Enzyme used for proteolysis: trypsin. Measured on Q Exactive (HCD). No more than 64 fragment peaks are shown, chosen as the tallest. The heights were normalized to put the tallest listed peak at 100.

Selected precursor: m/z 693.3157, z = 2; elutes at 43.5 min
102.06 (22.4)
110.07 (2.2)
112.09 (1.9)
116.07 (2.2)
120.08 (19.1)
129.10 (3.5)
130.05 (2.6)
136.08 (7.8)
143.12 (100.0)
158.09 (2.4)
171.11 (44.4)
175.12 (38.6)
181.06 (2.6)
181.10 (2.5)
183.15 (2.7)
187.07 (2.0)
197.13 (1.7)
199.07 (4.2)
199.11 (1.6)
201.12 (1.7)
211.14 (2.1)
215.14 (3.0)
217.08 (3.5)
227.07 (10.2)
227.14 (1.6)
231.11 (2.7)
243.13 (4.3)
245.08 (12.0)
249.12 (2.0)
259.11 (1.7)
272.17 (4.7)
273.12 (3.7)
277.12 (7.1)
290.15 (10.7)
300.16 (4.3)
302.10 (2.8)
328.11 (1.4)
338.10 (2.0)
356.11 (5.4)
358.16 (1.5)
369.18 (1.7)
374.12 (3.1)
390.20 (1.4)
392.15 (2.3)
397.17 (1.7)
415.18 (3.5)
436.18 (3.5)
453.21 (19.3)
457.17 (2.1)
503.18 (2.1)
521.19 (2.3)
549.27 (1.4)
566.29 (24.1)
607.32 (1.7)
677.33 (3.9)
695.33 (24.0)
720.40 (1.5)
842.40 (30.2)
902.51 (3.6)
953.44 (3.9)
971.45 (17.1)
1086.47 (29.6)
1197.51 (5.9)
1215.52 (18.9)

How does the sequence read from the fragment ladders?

For precursor m/z 693.3157 and charge 2+: neutral mass 1384.617 Da.

Here is the y series, read from the C-terminus and starting from water plus a proton (19.018):
y1 175.12: +156.10 = R
y2 290.15: +115.03 = D
y3 453.21: +163.06 = Y
y4 566.29: +113.08 = L/I
y5 695.33: +129.04 = E
y6 842.40: +147.07 = F
y7 971.45: +129.05 = E
y8 1086.47: +115.02 = D
y9 1215.52: +129.05 = E
Gap from the last y ion to MH+: 170.10 = a gap, perhaps A + V, or G + L/I

With a proton (1.007) as the starting point, the b ladder from the N-terminus reads:
b2 171.11: +170.10 = a gap, perhaps A + V, or G + L/I
b3 300.16: +129.05 = E
b4 415.18: +115.02 = D

Combined: <170.10>EDEFELYDR. These steps give only the mass of each gap. L stands for leucine or isoleucine, which have the same mass.

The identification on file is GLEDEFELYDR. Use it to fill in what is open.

Gap 170.10 -> GL (170.106)
The peptide's calculated mass is 1384.615 Da.

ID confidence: 99%
Ions assigned: [(175.12, "y(1)"), (290.15, "y(2)"), (453.21, "y(3)"), (566.29, "y(4)"), (695.33, "y(5)"), (842.40, "y(6)"), (971.45, "y(7)"), (1086.47, "y(8)"), (1215.52, "y(9)"), (171.11, "b(2)"), (300.16, "b(3)"), (415.18, "b(4)"), (158.09, "y(1)-NH3"), (273.12, "y(2)-NH3"), (436.18, "y(3)-NH3"), (549.27, "y(4)-NH3"), (677.33, "y(5)-H2O"), (953.44, "y(7)-H2O"), (1197.51, "y(9)-H2O"), (397.17, "b(4)-H2O"), (143.12, "a(2)"), (215.14, "internal LE-CO"), (217.08, "internal ED-CO"), (227.07, "internal ED-H2O"), (243.13, "internal LE"), (245.08, "internal ED"), (249.12, "internal EF-CO"), (259.11, "internal EF-H2O"), (277.12, "internal EF"), (356.11, "internal EDE-H2O"), (358.16, "internal LED"), (374.12, "internal EDE"), (390.20, "internal FEL"), (392.15, "internal DEF"), (521.19, "internal EDEF"), (102.06, "immonium E"), (112.09, "immonium R-NH3"), (120.08, "immonium F"), (136.08, "immonium Y")]